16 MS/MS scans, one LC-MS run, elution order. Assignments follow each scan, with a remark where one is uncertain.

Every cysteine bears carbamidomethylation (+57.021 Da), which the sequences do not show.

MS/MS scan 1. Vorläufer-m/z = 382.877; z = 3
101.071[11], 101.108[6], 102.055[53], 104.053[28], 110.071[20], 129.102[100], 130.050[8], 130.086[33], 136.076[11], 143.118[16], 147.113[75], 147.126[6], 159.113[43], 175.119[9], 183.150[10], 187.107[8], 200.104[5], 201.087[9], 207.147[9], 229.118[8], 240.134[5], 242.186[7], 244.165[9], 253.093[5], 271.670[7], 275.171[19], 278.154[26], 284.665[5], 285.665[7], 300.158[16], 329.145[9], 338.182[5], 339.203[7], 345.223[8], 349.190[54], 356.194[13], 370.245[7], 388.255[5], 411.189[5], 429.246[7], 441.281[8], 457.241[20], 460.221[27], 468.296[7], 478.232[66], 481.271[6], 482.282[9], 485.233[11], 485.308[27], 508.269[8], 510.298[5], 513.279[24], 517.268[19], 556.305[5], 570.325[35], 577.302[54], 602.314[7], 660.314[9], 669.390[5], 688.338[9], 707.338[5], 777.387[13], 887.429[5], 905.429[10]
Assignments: 129.102 (y1-18); 147.113 (y1); 478.232 (y4); 349.190 (y3); 577.302 (y5); 102.055 (E immonium); 570.325 (b5); 130.086 (y1-17); 104.053 (M immonium); 460.221 (y4-18); 278.154 (y2); 457.241 (KQAE internal); 517.268 (y9^2); 777.387 (y7); 101.071 (Q immonium); 905.429 (y8); 688.338 (y6-18); 329.145 (QAE internal); 201.087 (AE internal); 441.281 (b4); 229.118 (EV internal); 508.269 (y9-18^2); 370.245 (b3); 285.665 (b5^2); 242.186 (b2); 101.108 (K immonium); 200.104 (QA internal); 887.429 (y8-18); 669.390 (b6)
Potential peptides:
* IKQAEVEAMK (secure)
Residues whose order the peaks leave open: none
Likely interfering peptide: VREQM(+15.99)PIGAK (3+), giving 275.171 (y3); 388.255 (y4); 485.308 (y5); 513.279 (b4); 660.314 (b5)

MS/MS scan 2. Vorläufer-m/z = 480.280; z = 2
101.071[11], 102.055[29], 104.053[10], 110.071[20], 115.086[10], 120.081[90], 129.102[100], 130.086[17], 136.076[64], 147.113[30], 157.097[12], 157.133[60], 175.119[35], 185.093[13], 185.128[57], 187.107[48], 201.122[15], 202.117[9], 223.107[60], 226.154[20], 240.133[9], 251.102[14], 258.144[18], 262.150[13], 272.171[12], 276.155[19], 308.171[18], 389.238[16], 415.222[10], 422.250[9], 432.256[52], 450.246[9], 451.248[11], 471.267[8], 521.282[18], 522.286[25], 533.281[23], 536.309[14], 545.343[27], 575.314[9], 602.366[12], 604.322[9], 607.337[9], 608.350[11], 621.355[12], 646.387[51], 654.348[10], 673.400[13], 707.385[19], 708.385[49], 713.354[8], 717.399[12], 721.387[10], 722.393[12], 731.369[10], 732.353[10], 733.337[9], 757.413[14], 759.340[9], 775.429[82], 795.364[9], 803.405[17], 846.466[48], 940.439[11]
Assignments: 775.429 (y7); 157.133 (a2); 185.128 (b2); 432.256 (y4); 646.387 (y6); 846.466 (y8); 175.119 (y1); 102.055 (E immonium); 545.343 (y5); 258.144 (GIS internal); 757.413 (y7-18); 262.150 (y2); 415.222 (b4); 240.133 (GIS-18 internal)
Potential peptides:
* LAETLGISR (secure)
Residues whose order the peaks leave open: G6-I7

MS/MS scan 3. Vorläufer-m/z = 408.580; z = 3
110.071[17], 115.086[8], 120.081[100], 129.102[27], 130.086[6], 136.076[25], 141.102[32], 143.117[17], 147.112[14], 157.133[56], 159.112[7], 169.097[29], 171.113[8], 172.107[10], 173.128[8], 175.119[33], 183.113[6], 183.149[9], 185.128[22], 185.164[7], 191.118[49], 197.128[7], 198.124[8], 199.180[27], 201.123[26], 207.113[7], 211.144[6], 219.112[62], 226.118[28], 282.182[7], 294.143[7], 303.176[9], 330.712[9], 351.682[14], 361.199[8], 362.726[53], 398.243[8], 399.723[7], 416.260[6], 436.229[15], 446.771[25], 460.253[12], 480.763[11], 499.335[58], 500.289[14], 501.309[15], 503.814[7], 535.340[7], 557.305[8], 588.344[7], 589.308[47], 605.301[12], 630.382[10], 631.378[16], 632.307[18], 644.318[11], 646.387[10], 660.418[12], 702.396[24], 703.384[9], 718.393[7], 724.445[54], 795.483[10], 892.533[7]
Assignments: 120.081 (F immonium); 219.112 (b2); 499.335 (y4); 724.445 (y6); 362.726 (y6^2); 191.118 (a2); 175.119 (y1); 446.771 (y8^2); 500.289 (b5); 795.483 (y7); 398.243 (y7^2); 892.533 (y8); 282.182 (ALP internal)
Potential peptides:
* FALPAPQPVKR (secure)
Residues whose order the peaks leave open: F1-A2, P6-Q7, P8-K10

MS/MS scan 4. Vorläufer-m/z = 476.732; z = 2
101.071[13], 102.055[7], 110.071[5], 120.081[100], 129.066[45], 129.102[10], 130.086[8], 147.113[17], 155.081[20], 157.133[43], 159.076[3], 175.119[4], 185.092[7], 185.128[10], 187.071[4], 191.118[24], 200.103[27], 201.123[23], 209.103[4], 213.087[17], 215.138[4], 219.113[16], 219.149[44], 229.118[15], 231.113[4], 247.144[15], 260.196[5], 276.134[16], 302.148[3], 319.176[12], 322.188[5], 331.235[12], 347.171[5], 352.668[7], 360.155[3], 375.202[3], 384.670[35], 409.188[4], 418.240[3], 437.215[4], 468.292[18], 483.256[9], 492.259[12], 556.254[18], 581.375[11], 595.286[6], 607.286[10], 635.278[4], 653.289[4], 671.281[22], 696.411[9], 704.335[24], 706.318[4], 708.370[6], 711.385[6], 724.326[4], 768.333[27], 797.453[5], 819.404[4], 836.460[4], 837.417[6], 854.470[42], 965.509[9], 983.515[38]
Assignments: 120.081 (F immonium); 157.133 (a2); 384.670 (y6^2); 768.333 (y6); 704.335 (y6-64); 671.281 (y5); 556.254 (y4); 492.259 (y4-64); 185.128 (b2); 607.286 (y5-64); 175.119 (y1); 409.188 (y3); 360.155 (PDF internal)
Potential peptides:
* ALPDFSM(+15.99)R (secure)
Residues whose order the peaks leave open: A1-L2, S6-M7
Likely interfering peptide: AGAFVEGTDIHALK (3+), giving 129.066 (b2); 147.113 (y1); 200.103 (b3); 260.196 (y2); 331.235 (y3); 347.171 (b4); 468.292 (y4); 581.375 (y5); 797.453 (y7); 854.470 (y8); 983.515 (y9)

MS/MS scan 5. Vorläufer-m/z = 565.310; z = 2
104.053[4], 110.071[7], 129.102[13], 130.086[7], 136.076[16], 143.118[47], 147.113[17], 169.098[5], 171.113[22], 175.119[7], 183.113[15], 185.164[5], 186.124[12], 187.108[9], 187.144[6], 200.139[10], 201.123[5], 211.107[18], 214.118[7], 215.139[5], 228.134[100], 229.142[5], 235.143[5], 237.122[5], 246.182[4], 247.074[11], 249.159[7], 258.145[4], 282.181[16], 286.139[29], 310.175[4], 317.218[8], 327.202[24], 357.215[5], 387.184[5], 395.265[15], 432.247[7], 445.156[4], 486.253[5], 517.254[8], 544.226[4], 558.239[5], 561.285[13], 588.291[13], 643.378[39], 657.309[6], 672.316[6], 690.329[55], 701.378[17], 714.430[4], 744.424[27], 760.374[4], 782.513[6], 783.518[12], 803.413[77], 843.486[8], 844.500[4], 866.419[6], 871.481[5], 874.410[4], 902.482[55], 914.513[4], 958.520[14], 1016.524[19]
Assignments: 228.134 (b2); 803.413 (y7); 690.329 (y6); 902.482 (y8); 143.118 (AV-28 internal); 286.139 (DAV internal); 327.202 (b3); 171.113 (AV internal); 1016.524 (y9); 211.107 (b2-17); 147.113 (y1); 561.285 (y5); 129.102 (y1-18); 186.124 (NV-28 internal); 200.139 (a2); 317.218 (y3); 214.118 (NV internal); 130.086 (y1-17); 432.247 (y4); 672.316 (y6-18); 866.419 (b8-18); 310.175 (b3-17); 246.182 (y2); 445.156 (EEDA internal)
Potential peptides:
* LNVLEEDAVK (secure)
Residues whose order the peaks leave open: none
Likely interfering peptide: VGTGIIAGGPMR (2+), giving 175.119 (y1); 258.145 (b3); 517.254 (y5); 588.291 (y6); 701.378 (y7); 871.481 (y9)

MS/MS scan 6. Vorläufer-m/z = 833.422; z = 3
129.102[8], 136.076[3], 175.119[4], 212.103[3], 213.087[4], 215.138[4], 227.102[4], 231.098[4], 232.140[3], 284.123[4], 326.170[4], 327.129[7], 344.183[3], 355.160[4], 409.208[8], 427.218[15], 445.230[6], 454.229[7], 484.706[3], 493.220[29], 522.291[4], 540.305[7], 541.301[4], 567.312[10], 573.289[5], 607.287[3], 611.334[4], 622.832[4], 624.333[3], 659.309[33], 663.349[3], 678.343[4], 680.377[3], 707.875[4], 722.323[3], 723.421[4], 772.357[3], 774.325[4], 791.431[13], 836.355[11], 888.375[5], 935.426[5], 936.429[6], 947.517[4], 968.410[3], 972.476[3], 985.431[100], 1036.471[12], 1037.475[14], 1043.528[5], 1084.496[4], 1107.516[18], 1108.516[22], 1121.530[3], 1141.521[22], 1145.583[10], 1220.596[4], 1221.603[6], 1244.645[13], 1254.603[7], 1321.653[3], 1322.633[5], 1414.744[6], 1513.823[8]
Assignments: 985.431 (y9); 659.309 (y6); 493.220 (y9^2); 1141.521 (y11); 1244.645 (b12); 791.431 (b7); 1145.583 (b11); 567.312 (PEGAVI internal); 1513.823 (b15); 454.229 (PEGAV internal); 1254.603 (y12); 327.129 (PND internal); 1414.744 (b14); 888.375 (y8); 573.289 (b11^2); 355.160 (PEGA internal); 678.343 (b6); 213.087 (DP internal); 227.102 (PE internal); 284.123 (PEG internal); 707.875 (b14^2); 622.832 (b12^2); 175.119 (y1); 1084.496 (y10); 136.076 (Y immonium); 968.410 (y9-17); 212.103 (PN internal); 232.140 (y2); 484.706 (y9-17^2)
Potential peptides:
* YKSVAEIPEGAVIGVPNDPSNEGR (secure)
Residues whose order the peaks leave open: Y1-E6, P8-A11, N17-D18, P19-E22

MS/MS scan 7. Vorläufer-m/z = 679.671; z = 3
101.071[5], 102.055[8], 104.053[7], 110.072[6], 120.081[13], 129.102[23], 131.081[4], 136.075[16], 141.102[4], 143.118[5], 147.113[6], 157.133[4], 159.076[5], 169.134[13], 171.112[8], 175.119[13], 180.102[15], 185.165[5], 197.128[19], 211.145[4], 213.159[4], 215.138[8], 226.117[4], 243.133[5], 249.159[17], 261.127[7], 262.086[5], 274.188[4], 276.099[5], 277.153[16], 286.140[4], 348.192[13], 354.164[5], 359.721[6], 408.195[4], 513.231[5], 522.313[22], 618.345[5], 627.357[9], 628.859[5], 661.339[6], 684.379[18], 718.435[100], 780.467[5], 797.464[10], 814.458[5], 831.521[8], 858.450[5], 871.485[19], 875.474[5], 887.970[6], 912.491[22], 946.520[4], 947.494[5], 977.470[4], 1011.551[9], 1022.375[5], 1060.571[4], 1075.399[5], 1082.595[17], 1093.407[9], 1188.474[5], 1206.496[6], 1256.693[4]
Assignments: 718.435 (y6); 522.313 (y4); 175.119 (y1); 1093.407 (b11); 102.055 (E immonium); 831.521 (y7); 1206.496 (b12); 359.721 (y6^2); 110.072 (H immonium); 159.076 (b2); 1022.375 (b10); 1188.474 (b12-18); 1075.399 (b11-18); 513.231 (b6-18); 131.081 (a2)
Potential peptides:
* ASDGTVESCDALIPVPLHR (probable)
Residues whose order the peaks leave open: A1-S2, D3-D10, P14-V15, P16-H18

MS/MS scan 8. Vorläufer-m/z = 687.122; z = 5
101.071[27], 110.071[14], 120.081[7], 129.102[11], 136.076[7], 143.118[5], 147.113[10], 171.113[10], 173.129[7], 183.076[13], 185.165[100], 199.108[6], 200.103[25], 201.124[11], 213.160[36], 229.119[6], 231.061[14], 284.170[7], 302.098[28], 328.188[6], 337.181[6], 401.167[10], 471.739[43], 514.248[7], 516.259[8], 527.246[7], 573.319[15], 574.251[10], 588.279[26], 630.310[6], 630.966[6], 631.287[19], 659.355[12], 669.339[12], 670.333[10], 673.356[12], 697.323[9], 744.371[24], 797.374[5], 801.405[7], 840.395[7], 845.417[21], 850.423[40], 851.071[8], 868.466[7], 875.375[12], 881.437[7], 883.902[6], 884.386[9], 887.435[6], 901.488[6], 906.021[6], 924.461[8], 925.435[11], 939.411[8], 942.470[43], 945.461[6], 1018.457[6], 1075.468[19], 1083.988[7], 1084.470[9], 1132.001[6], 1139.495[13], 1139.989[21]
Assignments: 185.165 (a2); 471.739 (y8^2); 942.470 (y8); 213.160 (b2); 302.098 (DDA internal); 101.071 (Q immonium); 744.371 (y6); 845.417 (y7); 631.287 (y5); 231.061 (DD internal); 110.071 (H immonium); 201.124 (LD-28 internal); 129.102 (y1-18); 147.113 (y1); 171.113 (AV internal); 401.167 (DDAV internal); 516.259 (y4); 924.461 (y8-18); 514.248 (b5); 136.076 (Y immonium); 120.081 (F immonium); 284.170 (y2); 328.188 (b3); 199.108 (PT internal); 229.119 (LD internal); 143.118 (AV-28 internal)
Potential peptides:
* VLDDAVGIDHGFM(+15.99)TTIHSYTGDQPTLDTMHK (probable)
Residues whose order the peaks leave open: V1-L2, D4-A5, V6-Q23, T28-M29

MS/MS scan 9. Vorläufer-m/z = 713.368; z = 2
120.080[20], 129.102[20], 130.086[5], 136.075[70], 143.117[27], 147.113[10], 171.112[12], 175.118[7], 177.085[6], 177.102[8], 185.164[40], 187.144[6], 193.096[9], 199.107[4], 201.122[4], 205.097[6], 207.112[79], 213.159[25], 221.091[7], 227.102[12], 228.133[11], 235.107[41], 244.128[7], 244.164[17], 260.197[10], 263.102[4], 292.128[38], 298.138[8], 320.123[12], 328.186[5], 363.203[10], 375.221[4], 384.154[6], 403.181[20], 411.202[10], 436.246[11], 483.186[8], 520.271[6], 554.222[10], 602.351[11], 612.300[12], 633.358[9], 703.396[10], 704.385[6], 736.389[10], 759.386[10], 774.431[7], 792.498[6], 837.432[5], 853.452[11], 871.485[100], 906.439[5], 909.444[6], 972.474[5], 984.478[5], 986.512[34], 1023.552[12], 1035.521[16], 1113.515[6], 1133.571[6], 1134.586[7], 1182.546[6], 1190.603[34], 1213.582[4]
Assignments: 136.075 (Y immonium); 143.117 (a2); 403.181 (y4); 1023.552 (b9); 171.112 (b2); 228.133 (b3); 759.386 (y7); 177.085 (y2)
Potential peptides:
* GIGYYLDKLPEAS (secure)
Residues whose order the peaks leave open: G1-I2, Y4-L6, D7-L9, P10-E11, A12-S13
Likely interfering peptide: AYGFDPATGGLDLK (2+), giving 147.113 (y1); 235.107 (b2); 260.197 (y2); 292.128 (b3); 375.221 (y3); 554.222 (b5); 602.351 (y6); 703.396 (y7); 774.431 (y8); 871.485 (y9); 986.512 (y10); 1190.603 (y12)

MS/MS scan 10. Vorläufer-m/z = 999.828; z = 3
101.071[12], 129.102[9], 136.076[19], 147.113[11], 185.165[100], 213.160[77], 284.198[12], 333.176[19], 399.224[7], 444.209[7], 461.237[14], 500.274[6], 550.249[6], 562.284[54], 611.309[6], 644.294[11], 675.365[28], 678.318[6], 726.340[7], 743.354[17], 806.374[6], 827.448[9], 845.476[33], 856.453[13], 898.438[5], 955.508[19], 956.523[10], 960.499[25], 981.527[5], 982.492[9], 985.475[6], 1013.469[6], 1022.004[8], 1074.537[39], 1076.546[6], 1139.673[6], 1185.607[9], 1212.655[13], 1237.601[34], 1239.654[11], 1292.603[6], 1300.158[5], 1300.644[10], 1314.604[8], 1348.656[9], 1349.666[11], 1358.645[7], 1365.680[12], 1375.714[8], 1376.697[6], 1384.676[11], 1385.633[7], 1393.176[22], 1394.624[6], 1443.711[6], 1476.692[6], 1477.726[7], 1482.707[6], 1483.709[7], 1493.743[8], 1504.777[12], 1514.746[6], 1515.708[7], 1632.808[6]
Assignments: 185.165 (a2); 213.160 (b2); 562.284 (y5); 1074.537 (y10); 1237.601 (y11); 845.476 (y8); 675.365 (y6); 960.499 (y9); 1393.176 (y24^2); 136.076 (Y immonium); 333.176 (y3); 955.508 (b9); 743.354 (b7); 461.237 (y4); 1212.655 (b11); 856.453 (b8); 101.071 (Q immonium); 1365.680 (y12); 1504.777 (b13); 284.198 (b3); 1349.666 (y12-17+i); 1384.676 (y24-17^2); 147.113 (y1); 129.102 (y1-18); 827.448 (y8-18); 1348.656 (y12-17); 1375.714 (b12); 1493.743 (y13); 1022.004 (y17^2); 726.340 (b7-17); 399.224 (b4); 444.209 (y4-17); 550.249 (KEYE internal); 1476.692 (y13-17); 1013.469 (y17-17^2); 500.274 (b5); 611.309 (b6-18); 1632.808 (b14)
Potential peptides:
* IVADTENLVKEYEQQYNDGLITQGEK (secure)
Residues whose order the peaks leave open: I1-V2, E6-N7, K10-E11, G19-L20, G24-E25

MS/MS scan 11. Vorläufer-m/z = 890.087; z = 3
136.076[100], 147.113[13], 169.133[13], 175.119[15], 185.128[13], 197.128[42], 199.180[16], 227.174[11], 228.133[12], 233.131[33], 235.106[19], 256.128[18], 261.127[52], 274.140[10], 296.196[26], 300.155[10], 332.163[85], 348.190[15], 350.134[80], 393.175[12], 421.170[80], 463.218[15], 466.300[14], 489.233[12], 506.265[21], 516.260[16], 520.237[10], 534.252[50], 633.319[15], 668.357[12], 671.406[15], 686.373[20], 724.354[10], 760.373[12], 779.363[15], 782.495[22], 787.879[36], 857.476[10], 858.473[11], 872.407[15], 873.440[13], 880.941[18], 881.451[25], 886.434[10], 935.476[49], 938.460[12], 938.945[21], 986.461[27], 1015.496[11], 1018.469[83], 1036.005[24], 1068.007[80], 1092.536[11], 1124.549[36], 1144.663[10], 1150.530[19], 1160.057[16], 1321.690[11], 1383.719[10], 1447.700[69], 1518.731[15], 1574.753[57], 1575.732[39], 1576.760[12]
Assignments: 136.076 (Y immonium); 1018.469 (y18^2); 1068.007 (y19^2); 421.170 (b4); 350.134 (b3); 534.252 (b5); 1124.549 (y20^2); 1036.005 (y19-64^2); 782.495 (y8); 880.941 (y16^2); 1160.057 (y21^2); 348.190 (YAL internal); 633.319 (b6); 175.119 (y1); 463.218 (DYAL internal); 938.460 (y17^2); 393.175 (a4)
Potential peptides:
* ADYALVCDTGM(+15.99)WDRDTPAIAAALR (probable)
Residues whose order the peaks leave open: A1-Y3, T9-T16, P17-L23

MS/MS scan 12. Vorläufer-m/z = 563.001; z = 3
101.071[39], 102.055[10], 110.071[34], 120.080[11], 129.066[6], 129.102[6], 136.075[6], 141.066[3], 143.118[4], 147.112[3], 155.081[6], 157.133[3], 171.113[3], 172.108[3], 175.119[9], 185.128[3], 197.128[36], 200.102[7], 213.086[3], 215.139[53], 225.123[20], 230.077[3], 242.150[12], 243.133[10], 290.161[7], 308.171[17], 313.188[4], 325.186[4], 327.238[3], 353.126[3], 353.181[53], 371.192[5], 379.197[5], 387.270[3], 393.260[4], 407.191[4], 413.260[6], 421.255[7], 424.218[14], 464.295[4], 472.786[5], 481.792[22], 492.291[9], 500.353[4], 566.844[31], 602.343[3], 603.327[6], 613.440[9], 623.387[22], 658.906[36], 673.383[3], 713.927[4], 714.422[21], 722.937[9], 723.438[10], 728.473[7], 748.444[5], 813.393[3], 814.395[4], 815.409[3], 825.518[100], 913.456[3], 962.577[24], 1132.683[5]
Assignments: 825.518 (y7); 215.139 (a2); 353.181 (b3-18); 101.071 (Q immonium); 658.906 (y12^2); 110.071 (H immonium); 566.844 (y10^2); 962.577 (y8); 481.792 (y8^2); 623.387 (y11^2); 714.422 (y13-17^2); 225.123 (b2-18); 308.171 (GIH internal); 424.218 (b4-18); 242.150 (LQ internal); 723.438 (y13^2+i); 243.133 (b2); 102.055 (a1); 175.119 (y1); 613.440 (y5); 722.937 (y13^2); 421.255 (LGIH internal); 728.473 (y6); 200.102 (QA internal); 413.260 (y7^2); 1132.683 (y10); 371.192 (b3); 472.786 (y8-18^2); 143.118 (LG-28 internal); 713.927 (y13-18^2); 500.353 (y4); 313.188 (LQA internal); 387.270 (y3); 171.113 (LG internal); 157.133 (AL-28 internal); 185.128 (AL internal); 172.108 (QA-28 internal); 213.086 (PD internal)
Potential peptides:
* ELQALGIHPDILLVR (secure)
Residues whose order the peaks leave open: E1-L2, G6-I7, L13-V14

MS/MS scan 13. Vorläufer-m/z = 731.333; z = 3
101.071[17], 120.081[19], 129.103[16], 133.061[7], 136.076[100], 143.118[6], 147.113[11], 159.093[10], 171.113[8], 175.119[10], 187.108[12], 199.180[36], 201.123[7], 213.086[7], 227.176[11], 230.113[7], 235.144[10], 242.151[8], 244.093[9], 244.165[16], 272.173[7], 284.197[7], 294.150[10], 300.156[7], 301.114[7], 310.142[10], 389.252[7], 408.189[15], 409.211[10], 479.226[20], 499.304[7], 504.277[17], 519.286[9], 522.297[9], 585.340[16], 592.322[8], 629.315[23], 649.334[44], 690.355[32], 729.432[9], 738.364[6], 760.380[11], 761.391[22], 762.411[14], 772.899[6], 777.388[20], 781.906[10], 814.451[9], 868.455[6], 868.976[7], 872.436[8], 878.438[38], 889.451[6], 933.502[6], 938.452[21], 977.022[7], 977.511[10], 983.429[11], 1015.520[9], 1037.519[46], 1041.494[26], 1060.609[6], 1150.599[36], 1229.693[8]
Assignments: 199.180 (a2); 690.355 (y5); 761.391 (y6); 120.081 (F immonium); 504.277 (y4); 101.071 (Q immonium); 983.429 (y16^2); 227.176 (b2); 159.093 (W immonium); 175.119 (y1); 872.436 (y7-17); 389.252 (y3); 738.364 (b6); 889.451 (y7)
Potential peptides:
* LLCDVHGMDFDQAWDITR (probable)
Residues whose order the peaks leave open: C3-H6, G7-D11, I16-T17
Likely interfering peptide: LGLETDPPDVLYTQGLANM(+15.99)K (3+), giving 147.113 (y1); 171.113 (b2); 284.197 (b3); 294.150 (y2); 629.315 (b6); 649.334 (y6); 878.438 (y8); 938.452 (b9); 1037.519 (b10); 1150.599 (b11)

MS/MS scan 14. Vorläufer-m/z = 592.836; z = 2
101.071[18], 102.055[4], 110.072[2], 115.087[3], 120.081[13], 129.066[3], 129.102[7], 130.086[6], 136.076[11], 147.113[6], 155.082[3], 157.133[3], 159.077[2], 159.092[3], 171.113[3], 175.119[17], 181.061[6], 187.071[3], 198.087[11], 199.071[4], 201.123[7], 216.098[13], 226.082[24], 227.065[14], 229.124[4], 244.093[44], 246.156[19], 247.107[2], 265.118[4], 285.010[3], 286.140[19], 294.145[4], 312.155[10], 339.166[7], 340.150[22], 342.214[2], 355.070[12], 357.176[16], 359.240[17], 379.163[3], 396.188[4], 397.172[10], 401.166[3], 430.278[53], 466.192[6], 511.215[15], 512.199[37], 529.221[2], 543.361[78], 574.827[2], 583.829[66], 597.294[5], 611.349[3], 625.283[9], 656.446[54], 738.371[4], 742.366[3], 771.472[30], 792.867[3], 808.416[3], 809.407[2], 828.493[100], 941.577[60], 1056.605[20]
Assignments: 828.493 (y8); 543.361 (y5); 583.829 (parent-18^2); 941.577 (y9); 656.446 (y6); 430.278 (y4); 244.093 (b2); 512.199 (b5-17); 771.472 (y7); 226.082 (b2-18); 340.150 (b3-17); 1056.605 (y10); 286.140 (DLG internal); 246.156 (y2); 101.071 (a1); 359.240 (y3); 175.119 (y1); 357.176 (b3); 511.215 (b5-18); 227.065 (b2-17); 216.098 (a2); 397.172 (b4-17); 625.283 (b6-17); 339.166 (b3-18); 738.371 (b7-17); 396.188 (b4-18); 808.416 (b8-18); 401.166 (DLGD internal); 171.113 (LG internal); 809.407 (b8-17); 342.214 (y3-17); 529.221 (b5)
Potential peptides:
* QDLGDILALAR (favoured)
* QDLGDLLALAR (outside chance)

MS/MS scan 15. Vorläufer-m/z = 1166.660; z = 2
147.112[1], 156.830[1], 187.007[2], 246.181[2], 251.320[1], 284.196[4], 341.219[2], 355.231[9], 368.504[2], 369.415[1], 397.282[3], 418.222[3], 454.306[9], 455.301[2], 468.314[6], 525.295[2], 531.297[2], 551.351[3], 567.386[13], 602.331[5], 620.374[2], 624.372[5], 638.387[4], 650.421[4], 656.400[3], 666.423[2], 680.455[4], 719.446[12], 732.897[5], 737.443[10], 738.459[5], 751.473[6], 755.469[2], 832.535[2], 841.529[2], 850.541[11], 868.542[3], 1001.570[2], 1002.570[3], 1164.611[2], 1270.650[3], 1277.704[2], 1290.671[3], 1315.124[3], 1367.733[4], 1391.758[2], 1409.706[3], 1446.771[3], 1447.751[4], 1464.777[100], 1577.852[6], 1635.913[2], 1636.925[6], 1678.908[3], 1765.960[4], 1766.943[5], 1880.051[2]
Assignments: 1464.777 (y14); 567.386 (b6); 850.541 (b9-18); 737.443 (b8-18); 454.306 (b5); 355.231 (b4); 1577.852 (y15); 732.897 (y14^2); 602.331 (y5); 1367.733 (y13); 284.196 (b3); 1447.751 (y14-17); 1765.960 (y17); 1446.771 (y14-18); 868.542 (b9); 1678.908 (y16); 1270.650 (y12); 397.282 (LAVL internal); 755.469 (b8); 531.297 (y4)
Potential peptides:
* VALAVLSTLPPGELANAIALQDR (secure)
From protein: Holliday junction branch migration complex subunit RuvA (ruvA, Q1MC53) | Residues whose order the peaks leave open: V1-L3, G12-I18, L20-R23

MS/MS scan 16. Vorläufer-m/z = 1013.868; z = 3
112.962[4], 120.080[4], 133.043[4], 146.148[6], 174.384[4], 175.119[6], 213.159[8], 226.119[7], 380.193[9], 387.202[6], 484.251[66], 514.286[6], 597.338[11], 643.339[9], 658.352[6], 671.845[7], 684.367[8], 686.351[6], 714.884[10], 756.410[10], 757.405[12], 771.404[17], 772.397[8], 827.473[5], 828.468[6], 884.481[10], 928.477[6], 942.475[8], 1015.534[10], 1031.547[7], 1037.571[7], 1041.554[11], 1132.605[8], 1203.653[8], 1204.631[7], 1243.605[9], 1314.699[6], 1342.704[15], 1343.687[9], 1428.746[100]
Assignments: 1428.746 (y14); 484.251 (y4); 771.404 (y7); 1041.554 (b10); 597.338 (y5); 714.884 (y14^2); 756.410 (b7); 884.481 (y8); 643.339 (b6); 1243.605 (b12); 1203.653 (y11); 213.159 (b2); 1132.605 (y10); 684.367 (y6); 942.475 (b9); 226.119 (PGA internal); 1031.547 (y9); 387.202 (y3); 175.119 (y1); 514.286 (b5); 120.080 (F immonium)
Potential peptides:
* LVTEAEIADVSDVVAVPGAATFLSSLPPDR (secure)
From protein: Glycerol phosphatase (RL1988, Q1MHT0) | Residues whose order the peaks leave open: L1-V2, T3-A5, A8-D9, S11-D12, V13-V16, P17-A19, P28-D29

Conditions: Peptides were produced with trypsin as the protease. Acquisition: HCD on Orbitrap Exploris 480.